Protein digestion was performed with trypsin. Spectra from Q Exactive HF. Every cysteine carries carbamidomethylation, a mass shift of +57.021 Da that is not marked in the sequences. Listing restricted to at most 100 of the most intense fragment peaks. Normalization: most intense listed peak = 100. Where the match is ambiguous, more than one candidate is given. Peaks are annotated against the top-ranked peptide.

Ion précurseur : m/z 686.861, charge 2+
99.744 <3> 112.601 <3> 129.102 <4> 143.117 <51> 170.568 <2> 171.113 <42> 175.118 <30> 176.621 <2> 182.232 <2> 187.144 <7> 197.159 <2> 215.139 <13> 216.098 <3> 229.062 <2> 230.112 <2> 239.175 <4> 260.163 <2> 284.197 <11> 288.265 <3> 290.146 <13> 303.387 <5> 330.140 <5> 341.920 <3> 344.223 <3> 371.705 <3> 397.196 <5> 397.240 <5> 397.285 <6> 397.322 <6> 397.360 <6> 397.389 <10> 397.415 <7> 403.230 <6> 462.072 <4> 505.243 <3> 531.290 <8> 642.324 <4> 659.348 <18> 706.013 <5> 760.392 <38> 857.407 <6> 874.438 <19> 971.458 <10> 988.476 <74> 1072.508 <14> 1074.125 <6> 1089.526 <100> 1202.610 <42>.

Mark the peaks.
143.117,a2
171.113,b2
175.118,y1
187.144,internal LT-CO
215.139,internal LT
216.098,internal TN
230.112,internal TQ
284.197,b3
290.146,y2
330.140,internal TNN
403.230,y3
531.290,y4
642.324,y5-NH3
659.348,y5
760.392,y6
857.407,y7-NH3
874.438,y7
971.458,y8-NH3
988.476,y8
1072.508,y9-NH3
1089.526,y9
1202.610,y10

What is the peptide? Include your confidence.
AVLTNNTQQIDR - secure